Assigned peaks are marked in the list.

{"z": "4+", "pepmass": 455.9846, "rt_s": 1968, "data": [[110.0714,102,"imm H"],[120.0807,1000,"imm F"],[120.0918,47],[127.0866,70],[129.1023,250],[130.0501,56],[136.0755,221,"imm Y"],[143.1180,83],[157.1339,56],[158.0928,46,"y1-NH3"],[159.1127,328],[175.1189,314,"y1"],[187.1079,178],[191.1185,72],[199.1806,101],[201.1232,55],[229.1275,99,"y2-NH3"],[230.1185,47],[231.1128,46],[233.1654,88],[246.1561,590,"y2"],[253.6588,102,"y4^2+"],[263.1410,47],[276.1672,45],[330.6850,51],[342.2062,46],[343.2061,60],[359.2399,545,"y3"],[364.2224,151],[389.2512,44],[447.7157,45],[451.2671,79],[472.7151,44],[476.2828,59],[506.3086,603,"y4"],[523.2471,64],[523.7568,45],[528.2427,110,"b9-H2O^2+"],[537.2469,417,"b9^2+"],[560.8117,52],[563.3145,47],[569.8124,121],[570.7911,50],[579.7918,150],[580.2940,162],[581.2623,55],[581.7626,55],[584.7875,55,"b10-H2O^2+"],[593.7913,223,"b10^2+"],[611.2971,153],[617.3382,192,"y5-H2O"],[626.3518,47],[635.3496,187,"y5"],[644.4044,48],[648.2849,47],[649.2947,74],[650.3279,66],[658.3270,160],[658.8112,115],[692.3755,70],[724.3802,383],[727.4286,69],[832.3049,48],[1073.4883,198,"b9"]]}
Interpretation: LKEEHDYTGLEFIAR
Conf.: 90%
Modifications: none
Molecular formula: C82H125N21O26
Calculated monoisotopic mass: 1819.9105 Da
Mass error: -0.6 ppm
Bond coverage: 6 of 14
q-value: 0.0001
Observed mass: 1819.909 Da

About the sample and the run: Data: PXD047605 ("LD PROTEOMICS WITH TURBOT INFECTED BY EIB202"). The sample under study is from Scophthalmus maximus. Turbot were injected intraperitoneally with PBS, live Edwardsiella piscicida EIB202, or inactivated EIB202 to test how immune stimulation changes the liver lipid droplet proteome. Liver lipid droplets were isolated 48 hours after injection and analysed by label-free quantitative proteomics. The sample: material: liver lipid droplets; time: 48 hours post-injection; treatment: PBS injection (control). Proteins were subjected to digestion with trypsin. Setup: Q Exactive HF, HCD.